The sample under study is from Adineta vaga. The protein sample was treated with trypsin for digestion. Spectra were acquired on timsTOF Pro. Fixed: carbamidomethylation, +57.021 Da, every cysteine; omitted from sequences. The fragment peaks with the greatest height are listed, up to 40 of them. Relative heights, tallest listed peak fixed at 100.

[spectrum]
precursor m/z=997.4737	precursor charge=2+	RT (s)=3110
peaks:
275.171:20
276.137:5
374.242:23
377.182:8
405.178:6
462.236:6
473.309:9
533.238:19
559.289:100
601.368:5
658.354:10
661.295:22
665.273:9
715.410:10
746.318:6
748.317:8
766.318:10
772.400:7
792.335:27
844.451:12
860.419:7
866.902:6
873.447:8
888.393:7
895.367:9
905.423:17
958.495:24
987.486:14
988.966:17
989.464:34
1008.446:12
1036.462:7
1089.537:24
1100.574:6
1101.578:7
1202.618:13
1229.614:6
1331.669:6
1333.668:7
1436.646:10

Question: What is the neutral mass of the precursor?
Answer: 1992.933 Da, where the mass equals 2 times (m/z − 1.00728).

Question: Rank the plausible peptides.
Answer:
1) FQEQQMLMNENQVVAGK (0.99)

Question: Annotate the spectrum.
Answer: 275.171 = y3; 374.242 = y4; 473.309 = y5; 601.368 = y6; 715.410 = y7; 844.451 = y8; 958.495 = y9; 1089.537 = y10; 1202.618 = y11; 1333.668 = y12; 276.137 = b2; 405.178 = b3; 533.238 = b4; 661.295 = b5; 792.335 = b6; 905.423 = b7; 1036.462 = b8; 888.393 = b7-NH3; 377.182 = a3; 988.966 = precursor-NH3^2; 989.464 = precursor-NH3^2 isotope

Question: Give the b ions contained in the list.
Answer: b2, b3, b4, b5, b6, b7 and b8.

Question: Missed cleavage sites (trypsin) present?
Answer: Zero.

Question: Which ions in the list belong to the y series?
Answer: y3, y4, y5, y6, y7, y8, y9, y10, y11 and y12.

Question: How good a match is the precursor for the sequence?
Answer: The m/z should be 997.4771 in theory, so the error is -3.5 ppm.